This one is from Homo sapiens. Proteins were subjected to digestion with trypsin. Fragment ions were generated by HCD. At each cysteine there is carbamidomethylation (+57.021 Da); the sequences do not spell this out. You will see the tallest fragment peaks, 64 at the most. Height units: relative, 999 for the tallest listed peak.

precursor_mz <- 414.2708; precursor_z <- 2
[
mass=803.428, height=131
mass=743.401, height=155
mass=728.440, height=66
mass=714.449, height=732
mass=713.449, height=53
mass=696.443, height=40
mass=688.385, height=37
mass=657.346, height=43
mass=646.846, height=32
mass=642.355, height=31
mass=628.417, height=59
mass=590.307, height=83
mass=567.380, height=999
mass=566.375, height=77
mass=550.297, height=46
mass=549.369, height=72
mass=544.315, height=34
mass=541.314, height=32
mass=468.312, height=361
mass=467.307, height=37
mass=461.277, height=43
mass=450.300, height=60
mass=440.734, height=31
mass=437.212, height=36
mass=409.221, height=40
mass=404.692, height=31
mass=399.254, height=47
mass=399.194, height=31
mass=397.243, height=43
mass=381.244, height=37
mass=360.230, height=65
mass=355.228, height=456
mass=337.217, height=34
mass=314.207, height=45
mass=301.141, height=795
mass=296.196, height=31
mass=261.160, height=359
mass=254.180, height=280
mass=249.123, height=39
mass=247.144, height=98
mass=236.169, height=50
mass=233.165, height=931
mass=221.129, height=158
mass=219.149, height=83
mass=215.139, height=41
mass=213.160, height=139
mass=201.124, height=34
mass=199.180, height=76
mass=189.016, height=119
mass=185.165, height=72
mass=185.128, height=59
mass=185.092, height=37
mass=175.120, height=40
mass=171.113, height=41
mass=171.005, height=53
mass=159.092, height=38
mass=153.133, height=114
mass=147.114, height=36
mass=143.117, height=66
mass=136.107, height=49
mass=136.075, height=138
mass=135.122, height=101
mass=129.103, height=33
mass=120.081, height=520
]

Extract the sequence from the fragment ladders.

The neutral mass is 826.527 Da for the 2+ precursor at m/z 414.2708.

We read the y series from the C-terminus, starting from water plus a proton (19.018):
y1 153.133: +134.115 = K(+6.02)
y2 254.180: +101.047 = T
y3 355.228: +101.048 = T
y4 468.312: +113.084 = L/I
y5 567.380: +99.068 = V
y6 714.449: +147.069 = F
Beyond the last y ion, up to the whole peptide (MH+): 113.09 = L/I

From a start of one proton (1.007), the b ions read from the N-terminal end:
b2 261.160: +260.153 = a gap, perhaps F + L/I
b3 360.230: +99.070 = V

The matched peptide reads LFVLTTK[Label:13C(6)] and has a calculated mass of 826.526 Da. Telling L from I takes more than these masses.

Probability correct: 99%
Peak assignments:
120.081,Imm-F
135.122,y1-H2O
136.107,y1-NH3
153.133,y1
185.165,int(VL-CO)
213.160,int(VL)
215.139,int(LT)
219.149,int(FV-CO)
233.165,a2
236.169,y2-H2O
247.144,int(FV)
254.180,y2
261.160,b2
296.196,int(VLT-H2O)
314.207,int(VLT)
337.217,y3-H2O
355.228,y3
360.230,b3
450.300,y4-H2O
461.277,int(FVLT)
468.312,y4
549.369,y5-H2O
567.380,y5
696.443,y6-H2O
714.449,y6